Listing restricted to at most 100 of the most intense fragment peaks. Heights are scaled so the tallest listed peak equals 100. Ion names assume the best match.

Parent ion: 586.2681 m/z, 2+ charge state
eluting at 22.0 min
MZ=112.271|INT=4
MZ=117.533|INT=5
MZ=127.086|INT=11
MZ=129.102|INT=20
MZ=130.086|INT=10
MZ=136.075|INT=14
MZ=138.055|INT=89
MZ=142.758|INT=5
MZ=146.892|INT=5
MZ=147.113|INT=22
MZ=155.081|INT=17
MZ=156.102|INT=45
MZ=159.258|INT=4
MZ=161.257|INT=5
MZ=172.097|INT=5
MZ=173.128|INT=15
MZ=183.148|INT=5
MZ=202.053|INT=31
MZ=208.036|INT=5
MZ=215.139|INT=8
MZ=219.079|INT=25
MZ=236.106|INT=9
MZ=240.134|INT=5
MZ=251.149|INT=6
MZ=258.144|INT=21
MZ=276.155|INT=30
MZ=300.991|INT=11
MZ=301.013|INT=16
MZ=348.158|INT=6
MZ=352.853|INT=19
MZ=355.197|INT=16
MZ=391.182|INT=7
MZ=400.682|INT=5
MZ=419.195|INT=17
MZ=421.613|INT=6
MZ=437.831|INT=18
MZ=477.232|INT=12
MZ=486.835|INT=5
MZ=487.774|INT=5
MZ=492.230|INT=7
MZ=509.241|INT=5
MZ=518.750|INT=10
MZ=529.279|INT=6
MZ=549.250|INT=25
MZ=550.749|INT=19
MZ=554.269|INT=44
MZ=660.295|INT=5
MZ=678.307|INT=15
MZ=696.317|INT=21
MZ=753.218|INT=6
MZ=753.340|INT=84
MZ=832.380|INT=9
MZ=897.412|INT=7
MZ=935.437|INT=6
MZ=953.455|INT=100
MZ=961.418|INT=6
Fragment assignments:
mz,ion
129.102,y1-18
130.086,y1-17
147.113,y1
155.081,b2-64
219.079,b2
258.144,y2-18
276.155,y2
348.158,internal-M(ox)K(lac)
355.197,b3-64
391.182,y3
419.195,b3
477.232,y8^2
492.230,y4
518.750,y9-64^2
549.250,y5
550.749,y9^2
554.269,precursor-64^2
678.307,y6-18
696.317,y6
753.340,y7
832.380,b8-64
935.437,y8-18
953.455,y8
961.418,b9-64
Possible identities: {"AM(ox)K(lac)GFGTDEK": "90%"}
Calculated monoisotopic mass: 1170.5227 Da
Mass error: -0.9 ppm
Intensity explained: 58%
Cleavages seen: 9 of 9
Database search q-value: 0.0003
Measured neutral mass: 1170.522 Da
Residues whose order the peaks leave open: none

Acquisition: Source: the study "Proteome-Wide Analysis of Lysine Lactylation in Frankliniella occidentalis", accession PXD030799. Organism(s): Frankliniella sp. BIOUG14947-G11. Recorded for this sample: material: whole insect; extract: anti-lactyllysine immunoaffinity enrichment. enzyme=trypsin. Mass spectrometer Q Exactive HF, fragmentation HCD.